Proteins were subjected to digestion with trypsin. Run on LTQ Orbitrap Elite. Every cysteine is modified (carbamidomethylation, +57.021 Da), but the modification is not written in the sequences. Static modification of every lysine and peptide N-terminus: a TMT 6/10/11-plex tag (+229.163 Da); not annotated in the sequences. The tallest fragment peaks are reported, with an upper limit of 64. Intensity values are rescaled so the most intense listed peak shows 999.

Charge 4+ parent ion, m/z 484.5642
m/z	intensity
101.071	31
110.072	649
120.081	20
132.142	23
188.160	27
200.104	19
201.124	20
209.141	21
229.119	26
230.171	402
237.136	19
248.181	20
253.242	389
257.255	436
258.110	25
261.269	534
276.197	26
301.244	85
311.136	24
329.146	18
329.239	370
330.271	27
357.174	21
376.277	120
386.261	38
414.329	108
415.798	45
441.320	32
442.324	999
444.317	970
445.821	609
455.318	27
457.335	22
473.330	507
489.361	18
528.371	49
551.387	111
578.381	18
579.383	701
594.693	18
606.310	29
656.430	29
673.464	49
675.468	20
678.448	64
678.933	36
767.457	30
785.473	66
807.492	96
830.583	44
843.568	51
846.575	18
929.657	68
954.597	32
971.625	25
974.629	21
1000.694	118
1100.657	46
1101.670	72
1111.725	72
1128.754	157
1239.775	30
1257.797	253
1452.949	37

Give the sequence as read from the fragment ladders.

A neutral mass of 1934.228 Da follows from the precursor at m/z 484.5642 with charge 4+.

Stepping through the y ions from the C-terminus, beginning from water plus a proton (19.018):
y1 376.277: +357.259 = K(+229.16)
y2 473.330: +97.053 = P
y3 830.583: +357.253 = K(+229.16)
y4 929.657: +99.074 = V
y5 1000.694: +71.037 = A
y6 1128.754: +128.060 = Q
y7 1257.797: +129.043 = E
MH+ - last y ion: 677.44 = a gap, not read here

b ladder, starting at 1.007 for a proton, read from the N-terminus:
b1 329.239: +328.232 = V with the terminal +229.16
b2 442.324: +113.085 = L/I
b3 579.383: +137.059 = H
b4 678.448: +99.065 = V
b5 807.492: +129.044 = E

For the matched peptide, VIHVEQAVKPK, the calculated mass is 1934.229 Da. The mass differences alone cannot distinguish L from I.

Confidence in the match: 99%
Marked peaks:
- y1, 376.277
- y2, 473.330
- y3, 830.583
- y3^2, 415.798
- y4, 929.657
- y5, 1000.694
- y6, 1128.754
- y7, 1257.797
- y8^2, 678.933
- b1, 329.239
- b2, 442.324
- b3, 579.383
- b4, 678.448
- b5, 807.492
- y2-18, 455.318
- y6-17, 1111.725
- y7-18, 1239.775
- a1, 301.244
- a2, 414.329
- a3, 551.387
- internal-QA, 200.104
- internal-VE-28, 201.124
- internal-HV-28, 209.141
- internal-VE, 229.119
- internal-HV, 237.136
- internal-EQ, 258.110
- internal-EQA-18, 311.136
- internal-EQA, 329.146
- internal-VK, 457.335
- internal-AVK, 528.371
- internal-QAVK, 656.430
- imm. Q, 101.071
- imm. H, 110.072
- whole tag, 230.171